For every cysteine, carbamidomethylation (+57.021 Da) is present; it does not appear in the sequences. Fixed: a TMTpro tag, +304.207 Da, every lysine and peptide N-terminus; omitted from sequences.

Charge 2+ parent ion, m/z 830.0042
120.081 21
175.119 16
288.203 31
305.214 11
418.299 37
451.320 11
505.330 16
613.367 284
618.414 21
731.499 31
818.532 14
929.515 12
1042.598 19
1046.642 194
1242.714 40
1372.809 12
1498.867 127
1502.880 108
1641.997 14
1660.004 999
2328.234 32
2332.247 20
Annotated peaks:
| m/z | ion |
|---|---|
| 175.119 | y1 |
| 288.203 | y2 |
| 613.367 | y5 |
| 418.299 | b1 |
| 505.330 | b2 |
| 618.414 | b3 |
| 731.499 | b4 |
| 818.532 | b5 |
| 1046.642 | b7 |
| 305.214 | intact tag |
Candidate sequences:
1. LSLLSLDPVELR, probability 0.99
Mods: only the fixed ones | Share of listed intensity explained: 32% | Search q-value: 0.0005 | Protein match: Metal transporter (Cnnm1, A0A8I6G7K3) | Position in protein: 244-255 | Taxon: Rattus norvegicus | Order not fixed by the main ion series: L6-D7, P8-E10

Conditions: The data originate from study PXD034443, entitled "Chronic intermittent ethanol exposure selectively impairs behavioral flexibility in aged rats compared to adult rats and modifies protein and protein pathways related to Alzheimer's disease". Material from Rattus norvegicus was analysed. Recorded for this sample: material: hippocampus; time: aged (70 weeks old at start); tmt mix: ethanol gavage and water gavage rats; fraction: 13. The enzyme used for digestion was trypsin. Data were collected on Q Exactive HF.